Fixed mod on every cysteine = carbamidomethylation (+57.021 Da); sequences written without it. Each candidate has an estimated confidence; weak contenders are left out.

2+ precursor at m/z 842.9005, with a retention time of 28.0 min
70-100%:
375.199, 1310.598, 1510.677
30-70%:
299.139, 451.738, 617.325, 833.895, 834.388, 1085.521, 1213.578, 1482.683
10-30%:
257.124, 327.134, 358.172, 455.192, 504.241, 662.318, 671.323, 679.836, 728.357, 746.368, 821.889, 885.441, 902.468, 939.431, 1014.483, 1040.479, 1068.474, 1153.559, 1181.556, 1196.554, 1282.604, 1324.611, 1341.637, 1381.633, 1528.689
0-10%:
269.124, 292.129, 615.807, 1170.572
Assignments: [(375.199, "y3 +AER"), (504.241, "y4 +E"), (617.325, "y5 +L"), (746.368, "y6 +E"), (902.468, "y7 +R"), (451.738, "y7^2"), (615.807, "y10^2 +QAE"), (679.836, "y11^2 +Q"), (327.134, "b2 +YY"), (455.192, "b3 +Q"), (939.431, "b7"), (1068.474, "b8 +E"), (1181.556, "b9 +L"), (1310.598, "b10 +E"), (1381.633, "b11 +A"), (1510.677, "b12 +E"), (358.172, "y3-NH3"), (728.357, "y6-H2O"), (885.441, "y7-NH3"), (1014.483, "y8-NH3"), (1085.521, "y9-NH3"), (1213.578, "y10-NH3"), (1341.637, "y11-NH3"), (671.323, "y11-NH3^2"), (299.139, "a2"), (1040.479, "a8"), (1153.559, "a9"), (1282.604, "a10"), (1482.683, "a12"), (833.895, "p-H2O^2"), (834.388, "p-NH3^2"), (257.124, "int(QQ)"), (292.129, "int(YQ)")]
Assignment: YYQQAERELEAER (confident)
Formula: C72H109N21O26; Error: +0.7 ppm; Explained intensity: 90%; Source protein: NADH-ubiquinone oxidoreductase-like protein (CTHT_0011100, G0S0S8); Residues: 171-183; Species: Chaetomium thermophilum; Precursor neutral mass: 1683.786 Da; Order not shown by the fragments: Q4-E6

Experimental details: organism=Thermochaetoides thermophila. Digestion: trypsin. Acquired on Orbitrap Fusion Lumos with HCD.